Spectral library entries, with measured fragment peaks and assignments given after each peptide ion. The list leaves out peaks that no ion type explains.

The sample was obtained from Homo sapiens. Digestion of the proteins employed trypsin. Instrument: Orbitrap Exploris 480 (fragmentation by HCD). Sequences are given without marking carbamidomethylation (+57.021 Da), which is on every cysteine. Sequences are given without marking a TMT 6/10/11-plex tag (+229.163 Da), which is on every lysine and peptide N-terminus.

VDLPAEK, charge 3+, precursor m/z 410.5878
m/z 444.265 I 100 = b2
m/z 557.349 I 61 = b3
m/z 505.318 I 40 = y2
m/z 376.276 I 36 = y1
m/z 230.170 I 34 = tag ion
m/z 576.353 I 33 = y3
m/z 487.306 I 11 = y2-18
m/z 529.356 I 10 = a3
m/z 329.238 I 7 = b1
m/z 673.406 I 6 = y4
m/z 141.102 I 6 = internal PA-28
m/z 337.207 I 6 = y4^2
m/z 169.098 I 4 = internal PA
m/z 725.444 I 4 = b5
m/z 301.243 I 4 = a1
Conf.: firm

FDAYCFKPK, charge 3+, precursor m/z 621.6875
m/z 230.170 I 100 = tag ion
m/z 473.329 I 79 = y2
m/z 492.265 I 31 = b2
m/z 120.081 I 30 = F immonium
m/z 376.276 I 28 = y1
m/z 136.076 I 24 = Y immonium
m/z 563.299 I 14 = b3
m/z 696.365 I 14 = b7^2 M+1
m/z 686.398 I 13 = y7^2
m/z 726.363 I 11 = b4
m/z 886.405 I 11 = b5
m/z 695.865 I 10 = b7^2
m/z 569.348 I 10 = y5^2
m/z 133.043 I 8 = C(cam) immonium
m/z 349.244 I 7 = a1
m/z 698.367 I 6 = a4
m/z 377.232 I 5 = b1
m/z 665.363 I 4 = internal CFK
m/z 858.405 I 4 = a5
Conf.: firm